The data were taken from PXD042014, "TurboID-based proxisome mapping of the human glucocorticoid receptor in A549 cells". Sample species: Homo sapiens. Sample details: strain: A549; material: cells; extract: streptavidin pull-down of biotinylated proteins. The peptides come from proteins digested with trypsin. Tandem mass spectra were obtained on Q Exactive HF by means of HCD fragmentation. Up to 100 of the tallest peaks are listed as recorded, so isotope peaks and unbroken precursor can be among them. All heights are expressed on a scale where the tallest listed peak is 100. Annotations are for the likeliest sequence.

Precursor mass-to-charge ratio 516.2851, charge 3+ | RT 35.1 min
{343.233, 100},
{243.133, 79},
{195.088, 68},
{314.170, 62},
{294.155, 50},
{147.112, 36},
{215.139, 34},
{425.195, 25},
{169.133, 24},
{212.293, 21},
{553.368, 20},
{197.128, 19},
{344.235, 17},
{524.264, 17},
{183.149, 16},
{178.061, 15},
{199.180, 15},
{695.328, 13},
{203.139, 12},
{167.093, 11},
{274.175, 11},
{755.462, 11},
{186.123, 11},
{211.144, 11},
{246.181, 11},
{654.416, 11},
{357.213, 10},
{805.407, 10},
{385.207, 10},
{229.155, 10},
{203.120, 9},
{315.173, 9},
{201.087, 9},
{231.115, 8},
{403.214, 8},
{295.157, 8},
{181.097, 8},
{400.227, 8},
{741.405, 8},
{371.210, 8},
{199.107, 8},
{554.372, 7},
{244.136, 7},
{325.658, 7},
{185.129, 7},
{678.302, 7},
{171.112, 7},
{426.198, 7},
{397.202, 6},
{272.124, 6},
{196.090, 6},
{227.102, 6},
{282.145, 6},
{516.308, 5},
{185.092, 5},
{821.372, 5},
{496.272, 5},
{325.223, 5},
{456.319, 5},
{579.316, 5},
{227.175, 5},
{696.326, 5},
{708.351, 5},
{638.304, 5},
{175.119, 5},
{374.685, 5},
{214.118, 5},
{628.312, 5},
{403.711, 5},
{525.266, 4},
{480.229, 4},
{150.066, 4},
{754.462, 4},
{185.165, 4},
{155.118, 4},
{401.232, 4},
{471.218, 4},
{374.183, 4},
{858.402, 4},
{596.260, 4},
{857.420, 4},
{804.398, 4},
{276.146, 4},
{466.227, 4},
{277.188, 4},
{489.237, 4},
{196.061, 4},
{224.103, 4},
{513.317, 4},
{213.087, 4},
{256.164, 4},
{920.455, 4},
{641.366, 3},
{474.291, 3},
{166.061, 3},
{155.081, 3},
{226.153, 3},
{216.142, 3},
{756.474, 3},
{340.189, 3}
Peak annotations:
  147.112 y1
  167.093 a2
  195.088 b2
  196.090 b2 iso1
  229.155 y2-NH3
  246.181 y2
  276.146 b3-H2O
  277.188 y5 2+
  294.155 b3
  295.157 b3 iso1
  325.223 y3-H2O
  343.233 y3
  344.235 y3 iso1
  397.202 a4
  425.195 b4
  426.198 b4 iso1
  456.319 y4
  496.272 a5
  524.264 b5
  525.266 b5 iso1
  553.368 y5
  554.372 y5 iso1
  638.304 b6
  654.416 y6
  678.302 b7-NH3
  695.328 b7
  696.326 b7 iso1
  755.462 y7
Rank 1: GHVMVNGPTTPIPVK (confidence 99%)
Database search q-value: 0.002
Protein: Pyruvate carboxylase, mitochondrial (PC, P11498)
Protein positions: 505-519
Taxon: Homo sapiens
Precursor neutral mass: 1545.833 Da
Order not shown by the fragments: G1-H2